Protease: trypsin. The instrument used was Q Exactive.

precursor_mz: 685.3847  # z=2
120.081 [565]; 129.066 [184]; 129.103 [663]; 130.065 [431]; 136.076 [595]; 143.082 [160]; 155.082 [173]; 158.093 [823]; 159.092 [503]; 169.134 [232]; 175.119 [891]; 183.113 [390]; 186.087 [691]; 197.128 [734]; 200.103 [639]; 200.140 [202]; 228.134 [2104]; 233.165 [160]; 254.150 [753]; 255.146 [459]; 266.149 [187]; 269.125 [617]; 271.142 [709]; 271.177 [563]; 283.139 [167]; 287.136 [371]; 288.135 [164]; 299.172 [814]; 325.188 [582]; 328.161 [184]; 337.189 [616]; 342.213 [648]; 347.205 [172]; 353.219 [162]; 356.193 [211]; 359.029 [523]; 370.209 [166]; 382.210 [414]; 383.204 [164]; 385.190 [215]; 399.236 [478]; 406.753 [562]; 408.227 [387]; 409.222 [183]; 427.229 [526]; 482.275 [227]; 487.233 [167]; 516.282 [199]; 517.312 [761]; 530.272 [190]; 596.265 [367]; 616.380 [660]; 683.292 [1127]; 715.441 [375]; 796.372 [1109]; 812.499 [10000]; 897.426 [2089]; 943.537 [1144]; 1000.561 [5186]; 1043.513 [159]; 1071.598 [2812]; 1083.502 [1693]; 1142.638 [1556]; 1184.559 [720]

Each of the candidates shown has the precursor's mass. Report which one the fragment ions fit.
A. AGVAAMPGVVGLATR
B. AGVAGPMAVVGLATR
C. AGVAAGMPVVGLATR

C, namely AGVAAGMPVVGLATR. Number of matched b and y ions: 12 for A, 11 for B and 16 for C.

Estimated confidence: firm
Ion assignments:
175.12,y1
347.21,y3
517.31,y5
616.38,y6
715.44,y7
812.50,y8
406.75,y8++
943.54,y9
1000.56,y10
1071.60,y11
1142.64,y12
129.07,b2
228.13,b3
299.17,b4
370.21,b5
427.23,b6
158.09,y1-NH3
409.22,b6-H2O
200.14,a3
271.18,a4
342.21,a5
399.24,a6
143.08,internal AA
169.13,internal PV-CO
197.13,internal PV
200.10,internal AAG
353.22,internal PVVG
385.19,internal GMPV